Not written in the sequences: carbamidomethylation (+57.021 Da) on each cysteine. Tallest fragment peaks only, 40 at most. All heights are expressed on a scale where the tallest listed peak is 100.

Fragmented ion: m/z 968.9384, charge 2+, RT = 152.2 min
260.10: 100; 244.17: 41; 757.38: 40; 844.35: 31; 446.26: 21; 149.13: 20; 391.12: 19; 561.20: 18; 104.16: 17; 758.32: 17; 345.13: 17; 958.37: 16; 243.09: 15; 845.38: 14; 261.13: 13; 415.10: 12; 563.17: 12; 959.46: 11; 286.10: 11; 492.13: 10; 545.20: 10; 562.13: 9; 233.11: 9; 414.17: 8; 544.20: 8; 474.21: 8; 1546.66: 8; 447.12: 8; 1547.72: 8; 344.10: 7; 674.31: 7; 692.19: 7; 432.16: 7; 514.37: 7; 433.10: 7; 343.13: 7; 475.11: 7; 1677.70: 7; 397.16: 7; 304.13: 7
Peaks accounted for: 244.17 y2 +PK, 345.13 y3 +T, 446.26 y4 +T, 561.20 y5 +D, 757.38 y7 +PV, 844.35 y8 +S, 958.37 y9 +N, 1546.66 y15, 1677.70 y16 +M, 260.10 b2 +MQ, 391.12 b3 +M, 492.13 b4 +T, 563.17 b5 +A, 692.19 b6 +E, 544.20 y5-NH3, 243.09 b2-NH3, 474.21 b4-H2O, 545.20 b5-H2O, 674.31 b6-H2O, 447.12 y4 M+1, 758.32 y7 M+1, 845.38 y8 M+1, 959.46 y9 M+1, 1547.72 y15 M+1
Proposed peptide: MQMTAEESANSPVDTTPK, 0.99
Modified residues: none; Molecular formula: C78H129N21O32S2; Calculated mass: 1935.8554 Da; Matched intensity: 75%; Bonds covered: 12 of 17; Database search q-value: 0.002; Species: Mus musculus; Measured neutral mass: 1935.862 Da; Cleavage: one end was not made by the enzyme

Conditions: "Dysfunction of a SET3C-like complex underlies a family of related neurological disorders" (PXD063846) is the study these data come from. Source organism: Mus musculus. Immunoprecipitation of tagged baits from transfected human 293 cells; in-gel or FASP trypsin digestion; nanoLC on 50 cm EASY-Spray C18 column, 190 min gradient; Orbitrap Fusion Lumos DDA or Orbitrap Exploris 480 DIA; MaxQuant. Conditions of this sample: material: cells; treatment: bait: wild-type EGFP-ANKRD11. The peptides come from proteins digested with trypsin. The technique used to fragment the peptides was HCD. Fragments were measured at unit resolution, so match them within 0.5 m/z.